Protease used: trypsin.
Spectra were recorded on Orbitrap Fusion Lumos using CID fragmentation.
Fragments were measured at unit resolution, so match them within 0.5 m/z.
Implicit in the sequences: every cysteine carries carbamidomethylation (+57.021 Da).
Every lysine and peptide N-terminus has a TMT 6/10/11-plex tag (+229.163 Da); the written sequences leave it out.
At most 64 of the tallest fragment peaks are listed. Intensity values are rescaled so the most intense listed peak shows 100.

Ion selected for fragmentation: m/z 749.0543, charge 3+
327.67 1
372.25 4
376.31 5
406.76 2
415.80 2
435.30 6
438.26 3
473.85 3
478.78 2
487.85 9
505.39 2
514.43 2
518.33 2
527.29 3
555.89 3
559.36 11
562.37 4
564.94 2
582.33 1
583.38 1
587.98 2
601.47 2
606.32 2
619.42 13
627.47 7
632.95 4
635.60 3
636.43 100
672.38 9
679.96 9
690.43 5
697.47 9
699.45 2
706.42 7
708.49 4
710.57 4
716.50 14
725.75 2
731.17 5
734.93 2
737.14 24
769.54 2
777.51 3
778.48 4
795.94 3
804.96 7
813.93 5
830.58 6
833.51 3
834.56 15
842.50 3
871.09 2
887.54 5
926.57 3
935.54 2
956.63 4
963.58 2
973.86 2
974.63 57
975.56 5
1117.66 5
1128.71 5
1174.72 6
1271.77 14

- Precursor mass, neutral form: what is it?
  It comes to 2244.141 Da, via (m/z − 1.00728) × 3.

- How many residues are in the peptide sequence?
  Number of residues: 22.

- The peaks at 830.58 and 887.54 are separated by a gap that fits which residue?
  The two peaks differ by 56.96; this matches glycine (G), residue mass 57.02.

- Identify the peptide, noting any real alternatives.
  #1 AAAASAASGSPGPGEGSAGGEK	very high, 99%

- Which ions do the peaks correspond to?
  376.31 [y1] | 505.39 [y2] | 562.37 [y3] | 619.42 [y4] | 690.43 [y5] | 777.51 [y6] | 834.56 [y7] | 963.58 [y8] | 1117.66 [y10] | 559.36 [y10^2+] | 1174.72 [y11] | 1271.77 [y12] | 636.43 [y12^2+] | 679.96 [y13^2+] | 708.49 [y14^2+] | 372.25 [b2] | 514.43 [b4] | 672.38 [b6] | 830.58 [b8] | 887.54 [b9] | 974.63 [b10] | 487.85 [b10^2+] | 1128.71 [b12] | 564.94 [b12^2+] | 706.42 [b15^2+] | 734.93 [b16^2+] | 842.50 [b19^2+] | 935.54 [b21^2+] | 956.63 [b10-18] | 555.89 [b12-18^2+] | 632.95 [b14-18^2+] | 697.47 [b15-18^2+] | 804.96 [b18-18^2+] | 833.51 [b19-18^2+] | 926.57 [b21-18^2+] | 975.56 [b10 iso1]